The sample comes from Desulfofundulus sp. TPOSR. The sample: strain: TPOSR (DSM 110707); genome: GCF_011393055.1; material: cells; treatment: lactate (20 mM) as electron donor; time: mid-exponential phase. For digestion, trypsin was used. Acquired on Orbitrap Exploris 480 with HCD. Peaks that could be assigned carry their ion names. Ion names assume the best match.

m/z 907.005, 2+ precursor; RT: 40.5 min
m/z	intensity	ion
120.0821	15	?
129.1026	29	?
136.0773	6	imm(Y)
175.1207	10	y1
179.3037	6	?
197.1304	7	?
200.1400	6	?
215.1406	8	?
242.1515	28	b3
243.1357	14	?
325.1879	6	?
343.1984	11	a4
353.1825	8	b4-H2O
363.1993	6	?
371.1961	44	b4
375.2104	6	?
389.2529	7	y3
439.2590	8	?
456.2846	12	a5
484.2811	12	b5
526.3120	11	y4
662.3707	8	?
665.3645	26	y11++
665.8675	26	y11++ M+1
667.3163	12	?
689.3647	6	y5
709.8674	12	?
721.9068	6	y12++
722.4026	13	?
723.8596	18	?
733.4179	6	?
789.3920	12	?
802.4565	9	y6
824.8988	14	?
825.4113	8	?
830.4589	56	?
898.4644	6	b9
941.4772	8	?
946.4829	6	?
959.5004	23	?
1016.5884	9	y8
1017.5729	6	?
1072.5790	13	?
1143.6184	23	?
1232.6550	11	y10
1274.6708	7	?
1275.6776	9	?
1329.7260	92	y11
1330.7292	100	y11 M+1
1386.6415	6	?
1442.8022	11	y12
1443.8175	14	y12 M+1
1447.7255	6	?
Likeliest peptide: GALELPTDTLLYHLTR
Confidence: 99%
Lower-ranked matches: none found
Modifications: none | Formula: C82H133N21O25 | Monoisotopic mass: 1811.9781 Da | Explained intensity: 55% | Bonds covered: 11 of 15 | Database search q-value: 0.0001 | Measured neutral mass: 1811.995 Da | Residues the ladder does not order: G1-L3, T7-D8, L14-T15
Looks chimeric with: AKGGTEVHFGEYGLMALEPAWITSR (3+, m/z 907.46): b2 200.1400, y3 363.1993, y7 830.4589, y8 959.5004, y9 1072.5790, y10 1143.6184